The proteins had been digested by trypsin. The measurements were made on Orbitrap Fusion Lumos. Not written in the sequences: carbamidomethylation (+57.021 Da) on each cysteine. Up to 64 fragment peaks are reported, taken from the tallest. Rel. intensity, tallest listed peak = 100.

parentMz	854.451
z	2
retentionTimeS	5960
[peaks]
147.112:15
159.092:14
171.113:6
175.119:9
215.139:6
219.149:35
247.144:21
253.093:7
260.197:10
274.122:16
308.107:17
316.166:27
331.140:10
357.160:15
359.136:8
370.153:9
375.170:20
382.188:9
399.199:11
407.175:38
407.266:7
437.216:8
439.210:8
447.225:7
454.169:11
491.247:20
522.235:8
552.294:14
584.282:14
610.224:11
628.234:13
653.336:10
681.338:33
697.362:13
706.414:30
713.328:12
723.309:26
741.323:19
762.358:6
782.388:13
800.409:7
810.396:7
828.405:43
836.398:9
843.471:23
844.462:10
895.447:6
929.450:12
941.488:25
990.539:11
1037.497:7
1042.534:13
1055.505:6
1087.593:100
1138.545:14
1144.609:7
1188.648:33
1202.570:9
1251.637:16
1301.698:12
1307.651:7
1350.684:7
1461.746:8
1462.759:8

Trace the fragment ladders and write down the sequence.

In neutral form, the 2+ precursor at m/z 854.451 has a mass of 1706.887 Da.

y-ion ladder, read starting at the C-terminus, from H2O plus a proton (19.018):
y1 147.112: +128.094 = K
y2 260.197: +113.085 = L/I
y3 407.266: +147.069 = F
y? 706.414: +299.148 = a gap that fits L/I + W (order open)
y? 843.471: +137.057 = H
y? 990.539: +147.068 = F
y? 1087.593: +97.054 = P
y? 1188.648: +101.055 = T
y? 1461.746: +273.098 = a gap that fits C(+57.02) + L/I, or S + W (order open)
Spacing between the final y ion and MH+: 246.15 = a gap that fits F + V (order open)

In the b series, reading runs from the N-terminus and begins at a proton (1.007):
b2 247.144: +246.137 = a gap that fits F + V (order open)
b3 407.175: +160.031 = C(+57.02)

b 407.175 plus y 1188.648 differs from the neutral mass plus two protons by 113.08 = L/I

The steps fix {246.137}CLTPFH{299.148}FLK, where a mass stands for residues that they leave open. Each L may be isoleucine.

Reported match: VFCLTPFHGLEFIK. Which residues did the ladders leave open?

246.137: VF, 246.137 by calculation
299.148: GLE, 299.148 by calculation
Peptide mass: 1706.885 Da (calculated).

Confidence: confident
Fragment ions:
y1	147.112
a2	219.149
b2	247.144
y2	260.197
internal CLT-18	357.160
internal CLT	375.170
internal PFH	382.188
b3	407.175
y3	407.266
internal HGLE	437.216
internal PFHG	439.210
internal GLEF	447.225
internal FCLT	522.235
internal PFHGL	552.294
internal PFHGLE	681.338
y6	706.414
y7	843.471
y8	990.539
y9	1087.593
y10	1188.648
y12	1461.746
y12 M+1	1462.759